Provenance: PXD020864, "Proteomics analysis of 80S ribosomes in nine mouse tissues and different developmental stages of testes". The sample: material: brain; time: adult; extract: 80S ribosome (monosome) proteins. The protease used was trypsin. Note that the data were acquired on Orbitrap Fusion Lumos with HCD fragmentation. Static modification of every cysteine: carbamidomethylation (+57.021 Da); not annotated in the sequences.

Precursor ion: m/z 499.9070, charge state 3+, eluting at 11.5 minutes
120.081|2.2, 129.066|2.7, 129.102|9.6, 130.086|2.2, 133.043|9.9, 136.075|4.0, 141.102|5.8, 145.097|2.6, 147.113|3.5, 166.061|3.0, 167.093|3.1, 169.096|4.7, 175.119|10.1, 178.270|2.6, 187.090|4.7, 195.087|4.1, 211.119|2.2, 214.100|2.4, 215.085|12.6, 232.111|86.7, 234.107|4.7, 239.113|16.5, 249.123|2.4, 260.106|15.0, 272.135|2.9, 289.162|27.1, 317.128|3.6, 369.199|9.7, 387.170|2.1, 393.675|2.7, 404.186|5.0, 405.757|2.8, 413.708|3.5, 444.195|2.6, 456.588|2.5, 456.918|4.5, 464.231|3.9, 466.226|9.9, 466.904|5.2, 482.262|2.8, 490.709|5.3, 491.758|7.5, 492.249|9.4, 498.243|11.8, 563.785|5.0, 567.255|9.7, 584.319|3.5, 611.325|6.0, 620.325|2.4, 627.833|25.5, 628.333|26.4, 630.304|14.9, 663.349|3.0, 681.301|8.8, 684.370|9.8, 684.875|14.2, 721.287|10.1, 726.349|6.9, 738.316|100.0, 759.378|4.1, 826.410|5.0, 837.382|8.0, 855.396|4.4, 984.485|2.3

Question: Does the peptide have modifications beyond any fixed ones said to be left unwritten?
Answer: The answer is no.

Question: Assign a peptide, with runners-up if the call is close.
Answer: THFEKEDLEGHR, firm, 99%

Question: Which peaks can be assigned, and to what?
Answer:
175.119: y1+
369.199: y3+
498.243: y4+
611.325: y5+
726.349: y6+
855.396: y7+
492.249: y8++
630.304: y10++
466.226: y11+++
239.113: b2+
444.195: b7++
837.382: y7-H2O+
211.119: a2+
120.081: immonium F
Another precursor seems to contribute: CVGNYDNR, charge 2, m/z 499.21; its peaks: b2+ 260.106, y2+ 289.162, b3+ 317.128, y3+ 404.186, y4+ 567.255, y6+ 738.316